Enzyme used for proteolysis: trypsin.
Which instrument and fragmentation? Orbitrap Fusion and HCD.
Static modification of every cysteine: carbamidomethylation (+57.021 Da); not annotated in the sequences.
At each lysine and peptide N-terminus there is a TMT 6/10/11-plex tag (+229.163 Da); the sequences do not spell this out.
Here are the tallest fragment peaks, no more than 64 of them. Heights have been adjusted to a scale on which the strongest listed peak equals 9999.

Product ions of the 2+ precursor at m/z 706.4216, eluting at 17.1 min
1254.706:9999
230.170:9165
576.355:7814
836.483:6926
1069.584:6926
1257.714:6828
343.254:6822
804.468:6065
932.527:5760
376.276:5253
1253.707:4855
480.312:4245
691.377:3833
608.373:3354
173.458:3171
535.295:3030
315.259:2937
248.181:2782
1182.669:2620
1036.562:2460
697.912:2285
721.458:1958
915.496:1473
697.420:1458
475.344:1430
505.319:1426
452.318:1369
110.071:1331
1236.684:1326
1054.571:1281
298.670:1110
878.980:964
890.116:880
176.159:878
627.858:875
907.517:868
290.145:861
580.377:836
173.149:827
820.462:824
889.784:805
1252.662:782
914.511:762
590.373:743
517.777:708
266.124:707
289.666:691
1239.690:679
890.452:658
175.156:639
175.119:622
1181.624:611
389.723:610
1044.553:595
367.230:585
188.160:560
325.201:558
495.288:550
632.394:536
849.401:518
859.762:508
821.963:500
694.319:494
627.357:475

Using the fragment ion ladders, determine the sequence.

Given a precursor m/z of 706.4216 and a charge of 2+, the neutral mass equals 1410.829 Da.

y series read C-terminus first; origin at water plus a proton (19.018):
y1 376.276: +357.258 = K(+229.16)
y2 505.319: +129.043 = E
y3 576.355: +71.036 = A
y4 691.377: +115.022 = D
y5 804.468: +113.091 = L/I
y6 932.527: +128.059 = Q
y7 1069.584: +137.057 = H
Spacing between the final y ion and MH+: 342.25 = L/I with the terminal +229.16

Take a proton (1.007) as the start and read the b series from the N-terminus:
b1 343.254: +342.247 = L/I with the terminal +229.16
b2 480.312: +137.058 = H
b3 608.373: +128.061 = Q
b4 721.458: +113.085 = L/I
b5 836.483: +115.025 = D
b6 907.517: +71.034 = A
b7 1036.562: +129.045 = E
Remaining mass between the last b ion and MH+ - H2O: 357.26 = K(+229.16)

LHQLDAEK, calculated mass 1410.824 Da, is the peptide that was matched. The ladders do not distinguish L from I.

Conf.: confident, 99%
Peak annotations: 230.170 = whole tag, 576.355 = y(3)+, 836.483 = b(5)+, 1069.584 = y(7)+, 343.254 = b(1)+, 804.468 = y(5)+, 932.527 = y(6)+, 376.276 = y(1)+, 480.312 = b(2)+, 691.377 = y(4)+, 608.373 = b(3)+, 535.295 = y(7)++, 315.259 = a(1)+, 1036.562 = b(7)+, 697.912 = precursor-NH3++, 721.458 = b(4)+, 915.496 = y(6)-NH3+, 697.420 = precursor-H2O++, 505.319 = y(2)+, 452.318 = a(2)+, 110.071 = imm(H), 907.517 = b(6)+, 580.377 = a(3)+, 914.511 = y(6)-H2O+, 266.124 = int(HQ)